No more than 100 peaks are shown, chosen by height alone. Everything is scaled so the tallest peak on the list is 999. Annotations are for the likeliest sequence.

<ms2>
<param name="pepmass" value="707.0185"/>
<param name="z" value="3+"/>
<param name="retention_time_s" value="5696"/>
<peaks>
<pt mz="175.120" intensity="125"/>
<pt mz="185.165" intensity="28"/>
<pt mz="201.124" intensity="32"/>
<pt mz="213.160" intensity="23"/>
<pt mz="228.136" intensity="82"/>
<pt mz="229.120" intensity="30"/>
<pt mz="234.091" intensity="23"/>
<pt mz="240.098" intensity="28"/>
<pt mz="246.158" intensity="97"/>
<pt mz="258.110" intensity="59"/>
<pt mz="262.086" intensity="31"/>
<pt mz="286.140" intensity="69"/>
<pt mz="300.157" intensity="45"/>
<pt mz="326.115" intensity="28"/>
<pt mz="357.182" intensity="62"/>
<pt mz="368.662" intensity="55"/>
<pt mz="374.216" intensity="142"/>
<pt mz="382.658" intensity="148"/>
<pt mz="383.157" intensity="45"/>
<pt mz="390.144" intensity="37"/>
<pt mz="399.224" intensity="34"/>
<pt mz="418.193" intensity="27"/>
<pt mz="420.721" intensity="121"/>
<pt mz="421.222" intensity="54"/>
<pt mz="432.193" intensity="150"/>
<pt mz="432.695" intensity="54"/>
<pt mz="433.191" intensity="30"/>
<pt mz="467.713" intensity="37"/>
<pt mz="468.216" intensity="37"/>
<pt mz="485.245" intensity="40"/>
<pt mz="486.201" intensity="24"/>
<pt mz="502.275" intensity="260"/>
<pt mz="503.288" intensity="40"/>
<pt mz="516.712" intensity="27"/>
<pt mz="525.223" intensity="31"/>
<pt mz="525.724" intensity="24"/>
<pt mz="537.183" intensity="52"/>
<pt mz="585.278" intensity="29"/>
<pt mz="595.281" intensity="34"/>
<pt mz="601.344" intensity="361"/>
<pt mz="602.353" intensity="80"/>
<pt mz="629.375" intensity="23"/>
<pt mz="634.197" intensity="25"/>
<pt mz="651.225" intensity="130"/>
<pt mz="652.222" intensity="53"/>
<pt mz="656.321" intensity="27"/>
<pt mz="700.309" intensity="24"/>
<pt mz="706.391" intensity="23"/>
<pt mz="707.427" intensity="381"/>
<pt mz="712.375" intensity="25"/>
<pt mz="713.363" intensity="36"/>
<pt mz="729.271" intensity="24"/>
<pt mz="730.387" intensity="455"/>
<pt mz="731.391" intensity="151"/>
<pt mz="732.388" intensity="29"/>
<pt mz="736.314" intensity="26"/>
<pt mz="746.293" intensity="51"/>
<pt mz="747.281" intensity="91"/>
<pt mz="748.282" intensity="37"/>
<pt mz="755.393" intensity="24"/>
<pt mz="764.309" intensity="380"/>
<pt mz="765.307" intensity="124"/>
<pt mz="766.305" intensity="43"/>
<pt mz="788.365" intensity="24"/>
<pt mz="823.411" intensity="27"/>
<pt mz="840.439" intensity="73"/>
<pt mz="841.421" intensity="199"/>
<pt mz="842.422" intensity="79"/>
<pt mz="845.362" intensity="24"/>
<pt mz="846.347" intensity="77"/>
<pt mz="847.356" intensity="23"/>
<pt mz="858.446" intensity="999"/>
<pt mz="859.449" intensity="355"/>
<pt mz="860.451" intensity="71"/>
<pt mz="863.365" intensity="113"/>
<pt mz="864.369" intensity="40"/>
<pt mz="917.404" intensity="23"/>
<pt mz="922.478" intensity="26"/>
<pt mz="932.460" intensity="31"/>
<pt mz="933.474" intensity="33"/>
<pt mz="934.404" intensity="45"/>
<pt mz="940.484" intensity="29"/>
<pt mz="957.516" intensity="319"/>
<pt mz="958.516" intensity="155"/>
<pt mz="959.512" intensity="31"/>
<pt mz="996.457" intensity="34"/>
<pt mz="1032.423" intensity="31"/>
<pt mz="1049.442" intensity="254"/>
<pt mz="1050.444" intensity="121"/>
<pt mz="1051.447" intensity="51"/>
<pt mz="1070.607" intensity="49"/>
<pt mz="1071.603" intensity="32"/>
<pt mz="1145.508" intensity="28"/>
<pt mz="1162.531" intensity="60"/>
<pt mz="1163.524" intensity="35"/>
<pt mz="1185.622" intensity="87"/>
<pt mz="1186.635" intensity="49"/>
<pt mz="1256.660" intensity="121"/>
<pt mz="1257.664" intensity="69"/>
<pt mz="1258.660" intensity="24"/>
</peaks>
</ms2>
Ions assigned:
175.120  y1
246.158  y2
374.216  y3
502.275  y4
601.344  y5
730.387  y6
858.446  y7
957.516  y8
1070.607  y9
1185.622  y10
1256.660  y11
262.086  b2
390.144  b3
537.183  b4
651.225  b5
764.309  b6
1049.442  b9
1162.531  b10
485.245  y4-NH3
712.375  y6-H2O
713.363  y6-NH3
840.439  y7-H2O
841.421  y7-NH3
420.721  y7-H2O^2
940.484  y8-NH3
634.197  b5-NH3
700.309  b6-CH4SO
746.293  b6-H2O
747.281  b6-NH3
845.362  b7-H2O
846.347  b7-NH3
1032.423  b9-NH3
1145.508  b10-NH3
234.091  a2
736.314  a6
185.165  internal LV-CO
201.124  internal DL-CO
213.160  internal LV
228.136  internal NL
229.120  internal DL
240.098  internal QE-H2O
258.110  internal QE
286.140  internal VAD
300.157  internal ADL
399.224  internal LVAD
421.222  y7-H2O^2 iso1
652.222  b5 iso1
731.391  y6 iso1
732.388  y6 iso2
748.282  b6-NH3 iso1
765.307  b6 iso1
766.305  b6 iso2
842.422  y7-NH3 iso1
847.356  b7-NH3 iso1
859.449  y7 iso1
860.451  y7 iso2
958.516  y8 iso1
959.512  y8 iso2
1050.444  b9 iso1
1051.447  b9 iso2
1071.603  y9 iso1
1186.635  y10 iso1
1257.664  y11 iso1
1258.660  y11 iso2
Plausible peptides: {"SC(+71.04)QM(+15.99)NLVADLVQEVQQAR": 0.75}

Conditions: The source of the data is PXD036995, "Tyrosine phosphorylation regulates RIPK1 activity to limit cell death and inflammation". Origin (species): Homo sapiens. The sample: strain: HEK293T; material: cells; genotype: overexpression of Flag-tagged human RIPK1; treatment: anti-Flag pull-down of Flag-RIPK1; extract: anti-Flag immunoprecipitate, in-gel tryptic digest. The digest was prepared with trypsin. Data were collected with HCD fragmentation on Orbitrap Fusion.